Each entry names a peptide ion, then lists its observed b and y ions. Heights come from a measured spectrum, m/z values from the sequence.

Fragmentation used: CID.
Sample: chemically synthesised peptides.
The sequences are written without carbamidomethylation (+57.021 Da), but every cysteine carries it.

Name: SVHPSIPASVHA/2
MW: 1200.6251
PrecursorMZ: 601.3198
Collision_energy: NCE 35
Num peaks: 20
227.114 9 y2
324.167 43 b3
326.182 1 y3
359.698 6 b7++
413.214 4 y4
421.219 1 b4
439.740 6 y9++
484.251 4 y5
488.267 1 b10++
508.251 67 b5
556.796 41 b11++
557.804 13 y11++
581.304 20 y6
621.336 8 b6
694.388 2 y7
781.420 6 y8
789.425 7 b8
876.457 2 b9
878.473 100 y9
975.526 18 b10

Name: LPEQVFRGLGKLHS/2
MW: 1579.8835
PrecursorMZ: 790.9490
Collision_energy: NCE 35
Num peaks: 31
243.109 4 y2
340.187 2 b3
356.193 5 y3
464.256 1 b8++
468.245 2 b4
484.288 4 y4
520.798 4 b9++
541.309 5 y5
549.309 4 b10++
557.330 3 y10++
567.314 2 b5
613.356 4 b11++
621.359 11 y11++
654.393 2 y6
669.898 5 b12++
685.881 8 y12++
711.415 6 y7
714.382 1 b6
734.407 18 y13++
738.428 100 b13++
867.516 3 y8
870.483 6 b7
927.505 3 b8
1014.584 7 y9
1040.589 11 b9
1097.610 5 b10
1113.653 2 y10
1225.705 17 b11
1241.711 2 y11
1338.789 19 b12
1370.754 1 y12

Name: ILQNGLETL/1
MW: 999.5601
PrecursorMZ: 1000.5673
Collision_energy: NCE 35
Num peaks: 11
355.234 4 b3
362.192 3 y3
469.277 13 b4
526.298 15 b5
532.298 2 y5
639.382 46 b6
646.341 35 y6
768.425 97 b7
774.399 63 y7
869.473 100 b8
887.483 9 y8

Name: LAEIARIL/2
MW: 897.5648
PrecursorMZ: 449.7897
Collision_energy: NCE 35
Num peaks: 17
132.102 7 y1
185.128 47 b2
245.186 17 y2
314.171 38 b3
327.700 10 b6++
357.729 21 y6++
384.242 71 b7++
393.248 15 y7++
401.287 21 y3
427.255 58 b4
472.324 77 y4
498.292 11 b5
585.408 54 y5
654.393 21 b6
714.451 100 y6
767.477 43 b7
785.488 13 y7

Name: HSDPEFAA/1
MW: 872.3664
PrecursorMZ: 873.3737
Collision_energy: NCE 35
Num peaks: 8
308.160 6 y3
340.125 14 b3
534.256 54 y5
566.221 18 b5
649.283 19 y6
713.289 43 b6
736.315 6 y7
784.326 100 b7

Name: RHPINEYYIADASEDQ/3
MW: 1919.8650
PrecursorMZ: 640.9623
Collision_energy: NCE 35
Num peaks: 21
262.103 8 y2
374.198 3 b6++
391.220 2 b3
455.730 13 b7++
478.178 7 y4
537.262 42 b8++
549.215 6 y5
593.804 35 b9++
629.322 26 b10++
664.242 9 y6
686.836 36 b11++
722.354 33 b12++
735.279 22 y7
747.390 2 b6
765.870 19 b13++
830.392 70 b14++
848.363 12 y8
887.905 100 b15++
910.453 2 b7
1011.427 4 y9
1073.516 3 b8

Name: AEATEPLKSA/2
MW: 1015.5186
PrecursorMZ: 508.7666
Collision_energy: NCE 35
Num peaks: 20
177.087 33 y2
201.087 55 b2
272.124 28 b3
305.182 34 y3
373.172 27 b4
408.727 16 y8++
418.266 3 y4
420.727 3 b8++
464.243 45 b9++
473.248 13 y9++
502.214 21 b5
515.319 94 y5
599.267 1 b6
644.361 47 y6
712.351 28 b7
745.409 52 y7
816.446 100 y8
840.446 76 b8
927.478 10 b9
945.489 2 y9

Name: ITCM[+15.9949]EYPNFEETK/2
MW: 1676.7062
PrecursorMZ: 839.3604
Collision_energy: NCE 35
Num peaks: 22
248.160 2 y2
375.170 1 b3
377.203 3 y3
506.246 10 y4
522.205 3 b4
651.248 9 b5
652.279 3 y10++
653.314 5 y5
732.294 69 y11++
767.357 4 y6
782.818 14 y12++
814.311 34 b6
864.410 100 y7
1025.407 2 b8
1027.473 31 y8
1156.516 14 y9
1172.475 7 b9
1301.518 4 b10
1303.551 10 y10
1430.560 5 b11
1463.582 2 y11
1531.608 2 b12

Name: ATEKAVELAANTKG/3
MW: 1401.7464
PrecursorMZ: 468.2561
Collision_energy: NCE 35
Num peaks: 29
173.092 4 b2
204.134 1 y2
245.635 4 y5++
281.153 16 y6++
305.182 4 y3
337.695 30 y7++
365.193 14 b7++
402.217 11 y8++
419.225 42 y4
421.735 55 b8++
430.230 22 b4
451.751 1 y9++
457.253 100 b9++
487.269 2 y10++
490.262 87 y5
492.772 30 b10++
501.267 2 b5
549.793 7 b11++
551.317 3 y11++
561.299 52 y6
600.335 19 b6
615.838 16 y12++
664.364 62 b13++
666.362 4 y13++
674.383 14 y7
729.378 37 b7
803.426 2 y8
842.462 21 b8
913.499 4 b9

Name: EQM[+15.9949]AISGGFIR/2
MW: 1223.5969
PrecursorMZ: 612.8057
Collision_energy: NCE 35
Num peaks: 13
258.108 1 b2
288.203 4 y2
435.271 3 y3
476.181 1 b4
484.255 5 y9++
492.293 4 y4
549.314 20 y5
589.265 7 b5
636.346 100 y6
676.297 2 b6
749.430 16 y7
820.468 9 y8
967.503 5 y9

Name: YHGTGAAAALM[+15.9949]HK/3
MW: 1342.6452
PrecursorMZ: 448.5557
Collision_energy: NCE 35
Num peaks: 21
272.649 6 y4++
284.172 12 y2
301.130 39 b2
308.168 9 y5++
329.651 3 b7++
343.686 18 y6++
379.205 6 y7++
400.688 12 b9++
431.207 48 y3
443.234 3 y9++
493.758 6 y10++
522.269 100 y11++
544.291 12 y4
587.257 6 b6
590.798 12 y12++
599.277 6 b12++
615.328 18 y5
658.294 9 b7
686.365 6 y6
729.331 9 b8
800.369 6 b9